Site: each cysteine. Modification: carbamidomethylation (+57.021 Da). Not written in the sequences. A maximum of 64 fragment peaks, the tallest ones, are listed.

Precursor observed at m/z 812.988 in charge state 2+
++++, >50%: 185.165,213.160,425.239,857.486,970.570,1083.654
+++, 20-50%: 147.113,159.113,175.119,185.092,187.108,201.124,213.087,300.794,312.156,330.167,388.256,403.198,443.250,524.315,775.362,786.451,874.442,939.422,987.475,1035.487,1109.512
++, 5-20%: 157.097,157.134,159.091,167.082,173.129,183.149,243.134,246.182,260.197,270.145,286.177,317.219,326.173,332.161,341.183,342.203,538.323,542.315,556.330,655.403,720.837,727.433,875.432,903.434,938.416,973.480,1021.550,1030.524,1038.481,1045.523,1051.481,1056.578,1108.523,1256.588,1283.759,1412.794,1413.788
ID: VIETVLIANNGIAAVK
Certainty: confident
Chemical formula: C73H129N19O22
Theoretical neutral mass: 1623.9560 Da
Explained intensity: 53%
Measured neutral mass: 1623.961 Da
Order not shown by the fragments: V1-I2, N9-I12
Identified fragments:
857.486 y(9)
1083.654 y(11)
185.165 a(2)
970.570 y(10)
213.160 b(2)
425.239 b(4)-H2O
147.113 y(1)
443.250 b(4)
524.315 b(5)-H2O
786.451 y(8)
388.256 y(4)
330.167 int(ETV)
201.124 int(TV)
312.156 int(ETV-H2O)
542.315 b(5)
1283.759 y(13)
173.129 int(TV-CO)
246.182 y(2)
243.134 int(IE)
342.203 b(3)
317.219 y(3)
655.403 b(6)

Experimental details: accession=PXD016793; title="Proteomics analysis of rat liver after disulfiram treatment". The sample material stems from Rattus norvegicus. Conditions of this sample: strain: Sprague-Dawley; material: liver; treatment: none (standard diet alone); dose: 0 mg/kg body weight; medium: standard diet; time: 12 weeks. Proteins were subjected to digestion with trypsin. Run on Q Exactive, fragmented with HCD.